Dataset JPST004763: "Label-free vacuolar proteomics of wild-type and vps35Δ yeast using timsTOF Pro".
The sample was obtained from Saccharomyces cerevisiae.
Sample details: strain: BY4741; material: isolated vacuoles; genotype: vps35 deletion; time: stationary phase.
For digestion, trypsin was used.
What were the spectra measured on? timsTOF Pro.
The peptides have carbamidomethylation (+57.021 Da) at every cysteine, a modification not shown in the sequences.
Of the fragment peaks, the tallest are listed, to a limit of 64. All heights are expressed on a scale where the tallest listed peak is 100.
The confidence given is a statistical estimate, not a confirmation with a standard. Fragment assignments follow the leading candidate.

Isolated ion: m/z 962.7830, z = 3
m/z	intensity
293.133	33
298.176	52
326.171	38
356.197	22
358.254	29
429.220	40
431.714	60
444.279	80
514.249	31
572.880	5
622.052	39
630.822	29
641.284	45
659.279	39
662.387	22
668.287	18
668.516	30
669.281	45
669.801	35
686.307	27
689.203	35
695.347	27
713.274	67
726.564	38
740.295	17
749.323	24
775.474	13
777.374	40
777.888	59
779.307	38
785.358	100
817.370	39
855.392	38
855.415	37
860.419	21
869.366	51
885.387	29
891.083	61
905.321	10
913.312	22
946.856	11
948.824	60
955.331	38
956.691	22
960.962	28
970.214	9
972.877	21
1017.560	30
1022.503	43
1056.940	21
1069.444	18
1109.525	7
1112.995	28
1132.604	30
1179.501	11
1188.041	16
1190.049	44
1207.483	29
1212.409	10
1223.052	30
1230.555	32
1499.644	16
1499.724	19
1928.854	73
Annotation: b8 (785.358), y4 (444.279), internal PIS (298.176), internal DPI (326.171), y21++ (1230.555), b5 (514.249), y9 (1017.560), y10 (1132.604), y11++ (630.822), y16-H2O++ (960.962), b7 (686.307), y12++ (695.347), y6 (662.387), b7-H2O (668.287), y7 (775.474)
Call: TDPISGDVYQEEYEQDNQLAFSLPK
Confidence in the match: highly likely
Could also be: nothing close
Calculated monoisotopic mass: 2885.3243 Da; Matched intensity: 26%; Backbone bonds with an ion: 11 of 24; Source protein: Vacuole morphology and inheritance protein 14 (VAC14, Q06708); Residues: 182-206; Organism: Saccharomyces cerevisiae; Observed mass: 2885.327 Da